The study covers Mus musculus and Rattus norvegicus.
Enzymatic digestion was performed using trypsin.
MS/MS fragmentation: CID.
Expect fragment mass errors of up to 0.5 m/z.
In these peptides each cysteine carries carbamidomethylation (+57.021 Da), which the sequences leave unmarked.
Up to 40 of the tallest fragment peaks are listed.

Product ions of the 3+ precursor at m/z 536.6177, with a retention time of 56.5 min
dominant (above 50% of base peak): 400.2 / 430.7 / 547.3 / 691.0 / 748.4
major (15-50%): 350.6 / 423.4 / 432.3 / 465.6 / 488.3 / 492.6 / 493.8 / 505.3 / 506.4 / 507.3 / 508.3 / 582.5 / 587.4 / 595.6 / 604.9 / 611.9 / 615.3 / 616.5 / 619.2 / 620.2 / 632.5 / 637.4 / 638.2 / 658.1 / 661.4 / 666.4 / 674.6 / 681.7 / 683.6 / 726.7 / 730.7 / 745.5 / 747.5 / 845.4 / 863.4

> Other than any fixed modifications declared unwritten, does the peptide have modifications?
Modifications to report: none.

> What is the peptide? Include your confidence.
LKEFNLDSNFPGVK (99%)

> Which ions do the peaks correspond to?
mz,ion
400.2,y(4)
430.7,b(7)^2
432.3,y(8)^2
547.3,y(5)
604.9,b(10)^2
615.3,b(5)-NH3
619.2,y(11)^2
661.4,y(6)
681.7,b(12)^2
745.5,b(6)
748.4,y(7)
845.4,y(8)-H2O
863.4,y(8)

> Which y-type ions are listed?
y4, y5, y6, y7, y8 and y11.